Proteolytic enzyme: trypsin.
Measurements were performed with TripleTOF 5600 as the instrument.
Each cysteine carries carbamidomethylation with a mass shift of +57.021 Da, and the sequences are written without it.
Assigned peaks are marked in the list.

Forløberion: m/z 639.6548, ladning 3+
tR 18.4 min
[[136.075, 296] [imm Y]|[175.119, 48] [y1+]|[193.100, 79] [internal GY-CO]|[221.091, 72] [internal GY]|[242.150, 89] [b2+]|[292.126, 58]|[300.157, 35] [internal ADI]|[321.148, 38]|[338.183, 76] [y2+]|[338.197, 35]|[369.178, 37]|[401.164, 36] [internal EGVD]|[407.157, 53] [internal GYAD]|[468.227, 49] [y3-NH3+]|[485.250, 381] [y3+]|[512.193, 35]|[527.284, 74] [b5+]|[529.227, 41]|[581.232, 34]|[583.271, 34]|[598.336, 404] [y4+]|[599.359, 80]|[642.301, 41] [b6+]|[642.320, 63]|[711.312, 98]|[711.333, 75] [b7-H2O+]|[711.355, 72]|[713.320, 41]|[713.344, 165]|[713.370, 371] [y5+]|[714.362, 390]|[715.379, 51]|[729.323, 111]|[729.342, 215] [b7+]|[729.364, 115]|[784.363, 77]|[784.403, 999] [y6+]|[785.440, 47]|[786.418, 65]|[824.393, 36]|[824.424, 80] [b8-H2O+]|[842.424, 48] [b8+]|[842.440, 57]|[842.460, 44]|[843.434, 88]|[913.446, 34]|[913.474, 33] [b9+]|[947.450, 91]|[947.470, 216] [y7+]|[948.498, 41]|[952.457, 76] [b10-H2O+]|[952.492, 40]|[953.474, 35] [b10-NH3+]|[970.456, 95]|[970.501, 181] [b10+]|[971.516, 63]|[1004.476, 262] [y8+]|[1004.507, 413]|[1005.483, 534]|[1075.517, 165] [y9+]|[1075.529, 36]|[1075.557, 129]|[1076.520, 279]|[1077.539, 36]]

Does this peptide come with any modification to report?
None to report.

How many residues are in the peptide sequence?
It has 17 residues.

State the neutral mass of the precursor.
1915.943 Da, i.e. (m/z − 1.00728) × 3.

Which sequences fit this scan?
IQEGVDSLAGYADIFYR (very high, 99%)

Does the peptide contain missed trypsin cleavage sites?
No site was missed.

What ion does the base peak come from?
m/z: 784.403 | Ion: y6+ | Description: the last 6 residues (ADIFYR), charge 1+